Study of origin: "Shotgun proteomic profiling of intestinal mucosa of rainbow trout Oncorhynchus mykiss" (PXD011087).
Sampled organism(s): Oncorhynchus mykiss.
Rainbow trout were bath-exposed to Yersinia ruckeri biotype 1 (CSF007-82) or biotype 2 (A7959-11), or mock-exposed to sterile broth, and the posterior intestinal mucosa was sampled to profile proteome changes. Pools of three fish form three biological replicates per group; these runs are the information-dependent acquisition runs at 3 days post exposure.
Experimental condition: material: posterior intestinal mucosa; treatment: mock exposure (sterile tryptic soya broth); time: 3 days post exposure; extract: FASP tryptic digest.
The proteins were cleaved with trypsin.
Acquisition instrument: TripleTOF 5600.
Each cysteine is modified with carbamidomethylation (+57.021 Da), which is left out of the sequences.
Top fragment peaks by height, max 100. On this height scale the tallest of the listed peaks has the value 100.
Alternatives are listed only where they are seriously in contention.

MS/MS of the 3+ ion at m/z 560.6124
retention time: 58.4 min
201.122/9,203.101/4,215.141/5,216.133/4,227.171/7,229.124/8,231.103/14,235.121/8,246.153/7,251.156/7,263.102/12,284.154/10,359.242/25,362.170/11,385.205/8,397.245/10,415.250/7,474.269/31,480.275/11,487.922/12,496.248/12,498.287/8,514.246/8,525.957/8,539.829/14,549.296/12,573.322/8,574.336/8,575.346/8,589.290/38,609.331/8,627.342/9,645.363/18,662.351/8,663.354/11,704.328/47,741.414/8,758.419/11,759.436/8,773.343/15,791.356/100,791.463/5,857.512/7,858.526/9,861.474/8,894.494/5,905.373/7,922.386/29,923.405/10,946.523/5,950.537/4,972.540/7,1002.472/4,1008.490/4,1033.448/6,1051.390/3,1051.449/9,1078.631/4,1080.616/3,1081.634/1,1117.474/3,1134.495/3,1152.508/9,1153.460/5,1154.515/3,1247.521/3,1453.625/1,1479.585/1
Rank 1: LISTLTEMSDDDIAR
Chance of being right: 99%
Modified residues: none; Formula: C69H118N18O28S; Theoretical neutral mass: 1678.8084 Da; Cleavages seen: 10 of 14; Precursor neutral mass: 1678.815 Da; Order taken from the database: S3-T4, L5-T6, A14-R15
Ion assignments:
y2 +AR	246.153
y3 +I	359.242
y4 +D	474.269
y5 +D	589.290
y6 +D	704.328
y7 +S	791.356
y8 +M	922.386
y9 +E	1051.449
y13	1453.625
b2 +LI	227.171
b4 +ST	415.250
b7 +LTE	758.419
y4-NH3 2+	229.124
y7-H2O	773.343
y8-NH3	905.373
y10-H2O	1134.495
b4-H2O	397.245
IS internal	201.122